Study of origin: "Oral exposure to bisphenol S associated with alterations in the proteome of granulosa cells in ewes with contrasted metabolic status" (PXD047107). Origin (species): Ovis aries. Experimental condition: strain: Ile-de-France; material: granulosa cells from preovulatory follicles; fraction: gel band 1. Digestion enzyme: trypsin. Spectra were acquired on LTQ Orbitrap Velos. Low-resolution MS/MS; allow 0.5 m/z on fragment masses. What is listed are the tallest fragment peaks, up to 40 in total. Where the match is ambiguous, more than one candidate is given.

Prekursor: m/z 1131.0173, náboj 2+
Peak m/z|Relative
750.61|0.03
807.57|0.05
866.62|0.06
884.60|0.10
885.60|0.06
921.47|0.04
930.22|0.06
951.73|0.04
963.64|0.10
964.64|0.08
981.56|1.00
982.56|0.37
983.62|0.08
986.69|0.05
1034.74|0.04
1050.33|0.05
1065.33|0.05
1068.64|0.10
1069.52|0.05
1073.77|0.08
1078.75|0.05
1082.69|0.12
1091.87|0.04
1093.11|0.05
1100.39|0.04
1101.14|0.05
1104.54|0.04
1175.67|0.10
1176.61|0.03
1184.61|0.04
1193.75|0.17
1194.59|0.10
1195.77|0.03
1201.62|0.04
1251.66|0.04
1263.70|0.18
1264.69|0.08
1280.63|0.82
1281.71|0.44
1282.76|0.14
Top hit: NTGSSGSSSFRPDSSGHGGNIRP
Assignment confidence: 0.90
Error: -0.7 ppm
Peptide ends: one end was not made by the enzyme
Order taken from the database: N1-R11, P12-D13, H17-P23
Explained peaks:
750.61	y7
807.57	y8
884.60	a10
963.64	y10-H2O
981.56	y10
982.56	y10 isotope
1068.64	b11
1069.52	b11 isotope
1175.67	y12-H2O
1193.75	y12
1194.59	y12 isotope
1263.70	b13-NH3
1264.69	b13-NH3 isotope
1280.63	b13
1281.71	b13 isotope